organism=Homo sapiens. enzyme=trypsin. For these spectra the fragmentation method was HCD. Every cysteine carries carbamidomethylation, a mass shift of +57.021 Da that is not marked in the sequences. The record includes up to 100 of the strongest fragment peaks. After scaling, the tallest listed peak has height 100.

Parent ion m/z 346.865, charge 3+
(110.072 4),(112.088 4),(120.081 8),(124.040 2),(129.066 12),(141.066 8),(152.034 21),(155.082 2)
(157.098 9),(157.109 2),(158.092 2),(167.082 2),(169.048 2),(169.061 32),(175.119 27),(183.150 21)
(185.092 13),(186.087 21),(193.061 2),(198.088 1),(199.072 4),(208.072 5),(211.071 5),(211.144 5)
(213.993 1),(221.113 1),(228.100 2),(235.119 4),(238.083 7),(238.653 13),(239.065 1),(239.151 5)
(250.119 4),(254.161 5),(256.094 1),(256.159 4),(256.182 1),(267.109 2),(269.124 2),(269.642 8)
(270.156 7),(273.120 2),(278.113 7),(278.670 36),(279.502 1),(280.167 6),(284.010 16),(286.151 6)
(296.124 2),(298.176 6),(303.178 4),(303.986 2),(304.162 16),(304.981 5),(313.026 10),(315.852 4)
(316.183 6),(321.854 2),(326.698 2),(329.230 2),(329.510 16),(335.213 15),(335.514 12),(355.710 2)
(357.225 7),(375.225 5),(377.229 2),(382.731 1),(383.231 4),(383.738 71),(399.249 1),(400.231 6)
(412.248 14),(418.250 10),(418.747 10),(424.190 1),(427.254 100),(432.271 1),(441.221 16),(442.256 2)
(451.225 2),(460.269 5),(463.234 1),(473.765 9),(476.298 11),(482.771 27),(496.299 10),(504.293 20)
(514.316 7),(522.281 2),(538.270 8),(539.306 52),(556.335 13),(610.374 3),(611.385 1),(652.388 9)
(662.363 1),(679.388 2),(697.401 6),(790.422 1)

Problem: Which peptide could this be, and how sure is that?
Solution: GQSPLPRQR - firm

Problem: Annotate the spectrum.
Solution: 175.119 y1, 303.178 y2, 556.335 y4, 278.670 y4(2+), 335.213 y5(2+), 383.738 y6(2+), 256.159 y6(3+), 427.254 y7(2+), 186.087 b2, 273.120 b3, 157.109 y1-H2O, 286.151 y2-NH3, 442.256 y3-NH3, 539.306 y4-NH3, 270.156 y4-NH3(2+), 652.388 y5-NH3, 326.698 y5-NH3(2+), 375.225 y6-NH3(2+), 418.250 y7-H2O(2+), 482.771 y8-NH3(2+), 169.061 b2-NH3, 256.094 b3-NH3, 158.092 a2, 157.098 internal-SP-CO, 167.082 internal-SP-H2O, 183.150 internal-PL-CO, 185.092 internal-SP, 211.144 internal-PL, 254.161 internal-PR, 280.167 internal-SPL-H2O, 298.176 internal-SPL, 112.088 R-NH3 immonium